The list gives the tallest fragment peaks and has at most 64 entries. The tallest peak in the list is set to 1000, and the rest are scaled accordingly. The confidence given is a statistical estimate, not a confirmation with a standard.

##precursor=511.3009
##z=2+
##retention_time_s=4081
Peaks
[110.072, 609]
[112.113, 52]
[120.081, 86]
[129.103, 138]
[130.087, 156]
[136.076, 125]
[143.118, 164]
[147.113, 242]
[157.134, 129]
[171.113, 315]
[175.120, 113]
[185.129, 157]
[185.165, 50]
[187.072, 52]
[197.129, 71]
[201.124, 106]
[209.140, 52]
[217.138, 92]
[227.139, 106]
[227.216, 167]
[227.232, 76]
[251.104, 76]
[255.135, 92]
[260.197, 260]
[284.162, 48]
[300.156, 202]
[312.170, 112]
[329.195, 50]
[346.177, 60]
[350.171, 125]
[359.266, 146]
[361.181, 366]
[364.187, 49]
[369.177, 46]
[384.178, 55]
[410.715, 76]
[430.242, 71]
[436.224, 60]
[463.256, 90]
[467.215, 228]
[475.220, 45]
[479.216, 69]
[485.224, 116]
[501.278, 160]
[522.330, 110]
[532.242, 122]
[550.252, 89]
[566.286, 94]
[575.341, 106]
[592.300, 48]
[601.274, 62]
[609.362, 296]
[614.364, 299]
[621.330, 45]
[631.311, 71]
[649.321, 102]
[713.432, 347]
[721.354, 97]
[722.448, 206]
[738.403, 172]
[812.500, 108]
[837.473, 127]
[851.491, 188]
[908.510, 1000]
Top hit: IGEISYVLK
P(correct): 0.65
Other candidates: IAVYTDVLK (prob. 0.35)
Peak labels (best match): 129.103 -> y1-H2O, 130.087 -> y1-NH3, 136.076 -> Y immonium, 143.118 -> a2, 147.113 -> y1, 171.113 -> b2, 260.197 -> y2, 300.156 -> b3, 346.177 -> int. ISY-H2O, 350.171 -> int. SYV, 359.266 -> y3, 364.187 -> int. ISY, 463.256 -> int. ISYV, 522.330 -> y4, 609.362 -> y5, 722.448 -> y6, 851.491 -> y7, 908.510 -> y8

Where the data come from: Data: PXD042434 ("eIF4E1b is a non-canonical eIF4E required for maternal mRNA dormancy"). Sample source (organism): Danio rerio. Protease used: trypsin. Method used for fragmentation: HCD.